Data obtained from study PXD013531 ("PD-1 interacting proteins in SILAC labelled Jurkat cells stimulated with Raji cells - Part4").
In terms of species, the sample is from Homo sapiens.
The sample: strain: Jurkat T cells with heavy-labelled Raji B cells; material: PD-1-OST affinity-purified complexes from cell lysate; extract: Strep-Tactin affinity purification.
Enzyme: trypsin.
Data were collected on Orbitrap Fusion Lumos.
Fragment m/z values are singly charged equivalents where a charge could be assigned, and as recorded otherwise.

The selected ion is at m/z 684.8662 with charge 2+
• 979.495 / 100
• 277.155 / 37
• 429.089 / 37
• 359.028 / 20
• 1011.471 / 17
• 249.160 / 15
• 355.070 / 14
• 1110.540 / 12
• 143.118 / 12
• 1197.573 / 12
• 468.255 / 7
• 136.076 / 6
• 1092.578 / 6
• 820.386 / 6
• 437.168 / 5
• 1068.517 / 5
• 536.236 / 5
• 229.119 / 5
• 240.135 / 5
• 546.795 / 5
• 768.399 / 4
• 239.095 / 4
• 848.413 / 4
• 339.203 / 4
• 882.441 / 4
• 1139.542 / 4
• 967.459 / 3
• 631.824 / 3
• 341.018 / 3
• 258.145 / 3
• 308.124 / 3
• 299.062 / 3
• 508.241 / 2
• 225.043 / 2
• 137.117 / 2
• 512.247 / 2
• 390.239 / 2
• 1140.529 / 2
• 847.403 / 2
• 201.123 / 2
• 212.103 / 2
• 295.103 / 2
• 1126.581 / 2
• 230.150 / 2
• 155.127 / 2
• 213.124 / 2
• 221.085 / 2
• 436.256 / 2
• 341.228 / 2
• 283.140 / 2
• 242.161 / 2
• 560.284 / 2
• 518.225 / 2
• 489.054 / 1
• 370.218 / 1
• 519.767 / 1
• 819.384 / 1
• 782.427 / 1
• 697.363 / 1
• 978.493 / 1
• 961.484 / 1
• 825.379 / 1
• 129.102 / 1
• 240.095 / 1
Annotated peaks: 155.127 = y1 +K(+8.01), 242.161 = y2 +S, 468.255 = y4 +PE, 697.363 = y6 +TQ, 768.399 = y7 +A, 882.441 = y8 +N, 979.495 = y9 +P, 1092.578 = y10 +I, 546.795 = y10^2+, 277.155 = b2 +YL, 390.239 = b3 +I, 137.117 = y1-H2O, 961.484 = y9-H2O, 1110.540 = b10-NH3, 1197.573 = b11-NH3, 249.160 = a2, 212.103 = internal PN, 283.140 = internal PNA, 512.247 = internal PNATQ, 136.076 = Imm-Y
Likeliest peptide: YLIPNATQPESK(+8.01) (0.99)
Modified residues: a heavy SILAC label on K12; Explained intensity: 53%; Protein: 14-3-3 protein beta/alpha (YWHAB, P31946); Location: 106-117; Organism: Homo sapiens; Neutral mass: 1367.718 Da; Residues whose order the peaks leave open: Y1-L2, T7-Q8, P9-E10